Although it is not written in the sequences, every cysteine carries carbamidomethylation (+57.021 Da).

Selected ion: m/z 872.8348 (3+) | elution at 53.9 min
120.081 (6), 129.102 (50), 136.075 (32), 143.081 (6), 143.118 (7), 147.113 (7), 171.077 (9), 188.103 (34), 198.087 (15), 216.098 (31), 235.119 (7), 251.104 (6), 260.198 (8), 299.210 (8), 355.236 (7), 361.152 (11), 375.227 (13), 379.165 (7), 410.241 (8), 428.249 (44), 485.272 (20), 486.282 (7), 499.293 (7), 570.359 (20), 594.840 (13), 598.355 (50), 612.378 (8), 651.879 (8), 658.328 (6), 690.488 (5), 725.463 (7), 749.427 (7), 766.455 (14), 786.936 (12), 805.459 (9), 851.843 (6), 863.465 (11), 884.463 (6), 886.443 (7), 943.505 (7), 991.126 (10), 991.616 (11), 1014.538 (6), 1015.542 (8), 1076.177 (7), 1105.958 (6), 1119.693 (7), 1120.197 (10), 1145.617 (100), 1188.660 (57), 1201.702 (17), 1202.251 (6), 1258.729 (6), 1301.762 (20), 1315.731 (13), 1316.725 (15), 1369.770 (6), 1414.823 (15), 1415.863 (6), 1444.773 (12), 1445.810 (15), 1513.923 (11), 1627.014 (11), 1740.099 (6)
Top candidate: NTYSGLQLIIVILPGKTPVYAEVK
Confidence: 99%
Modifications: none; Precursor error: -4.3 ppm; Share of listed intensity explained: 46%; Residues whose order the peaks leave open: N1-T2, G5-L6, Q7-L8, P14-T17, P18-A21, E22-V23
Assignments: 129.10 (y1-18) | 136.08 (immonium Y) | 147.11 (y1) | 188.10 (a2) | 198.09 (b2-18) | 216.10 (b2) | 355.24 (int(LQL)) | 361.15 (b3-18) | 375.23 (y3) | 379.17 (b3) | 428.25 (y4-18) | 594.84 (y11^2) | 805.46 (y7) | 991.13 (y18^2) | 1076.18 (y20^2) | 1119.69 (y21^2) | 1120.20 (y21^2 iso1) | 1188.66 (y11) | 1301.76 (y12) | 1414.82 (y13) | 1513.92 (y14) | 1627.01 (y15) | 1740.10 (y16)

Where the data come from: Sample origin: Homo sapiens. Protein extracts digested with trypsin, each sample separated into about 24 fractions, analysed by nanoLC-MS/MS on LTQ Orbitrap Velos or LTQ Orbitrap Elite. Enzyme: trypsin. Fragmentation used: HCD.